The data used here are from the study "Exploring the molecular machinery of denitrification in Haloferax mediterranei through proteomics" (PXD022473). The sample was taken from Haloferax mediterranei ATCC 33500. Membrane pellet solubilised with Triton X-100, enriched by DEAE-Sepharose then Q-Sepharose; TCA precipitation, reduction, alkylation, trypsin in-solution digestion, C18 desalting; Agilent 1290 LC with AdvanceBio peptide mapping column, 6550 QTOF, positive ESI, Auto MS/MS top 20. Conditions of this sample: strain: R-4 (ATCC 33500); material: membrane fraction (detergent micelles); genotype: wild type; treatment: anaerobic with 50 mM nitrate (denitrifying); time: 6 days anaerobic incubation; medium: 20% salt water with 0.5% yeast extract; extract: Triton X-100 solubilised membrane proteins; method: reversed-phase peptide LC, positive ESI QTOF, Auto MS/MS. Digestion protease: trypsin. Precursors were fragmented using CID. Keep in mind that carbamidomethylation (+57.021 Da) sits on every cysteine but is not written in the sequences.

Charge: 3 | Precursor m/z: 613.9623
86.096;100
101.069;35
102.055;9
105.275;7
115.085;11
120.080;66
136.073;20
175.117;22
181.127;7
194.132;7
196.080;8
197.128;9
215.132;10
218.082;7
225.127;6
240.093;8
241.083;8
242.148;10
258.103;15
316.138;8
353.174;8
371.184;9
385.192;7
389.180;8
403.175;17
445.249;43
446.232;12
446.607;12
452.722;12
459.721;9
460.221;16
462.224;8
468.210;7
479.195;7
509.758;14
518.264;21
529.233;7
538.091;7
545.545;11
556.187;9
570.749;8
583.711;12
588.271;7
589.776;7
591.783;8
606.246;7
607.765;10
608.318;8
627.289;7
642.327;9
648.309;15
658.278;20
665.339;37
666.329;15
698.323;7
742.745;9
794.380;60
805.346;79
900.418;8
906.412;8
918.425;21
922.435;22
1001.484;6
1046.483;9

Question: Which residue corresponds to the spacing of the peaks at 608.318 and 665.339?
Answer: Observed 57.021, residue mass 57.021, matched to glycine (G).

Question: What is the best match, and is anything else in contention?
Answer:
- RGAEDEFLQEGYGVNR, probability 0.99

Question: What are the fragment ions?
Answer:
imm. L/I 86.096
b7 805.346
imm. F 120.080
y7 794.380
y4 445.249
y6 665.339
imm. Q 101.069
y8 922.435
y1 175.117
y9 2+ 518.264
b8 918.425
b6 658.278
imm. Y 136.073
b7 2+ 403.175
y6-NH3 648.309
y9-NH3 2+ 509.758
y8-H2O 2+ 452.722
b11-H2O 2+ 607.765
int(LQ) 242.148
imm. E 102.055
b8 2+ 459.721
b9 1046.483
y5 608.318
y7-NH3 2+ 389.180
b8-H2O 900.418
b12 2+ 698.323
b10 2+ 588.271
b5 529.233

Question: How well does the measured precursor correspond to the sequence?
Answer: The calculated m/z is 613.9589, so the error is +5.6 ppm.

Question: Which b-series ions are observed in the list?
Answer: b5, b6, b7, b8, b9, b10 and b12.

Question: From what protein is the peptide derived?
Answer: Molybdate transport protein (HFX_1982, I3R615), residues 113 to 128 (shared; other genes: 1).

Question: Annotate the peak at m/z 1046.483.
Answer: What appears at m/z 1046.483 is b9, namely the first 9 residues (RGAEDEFLQ), charge 1+.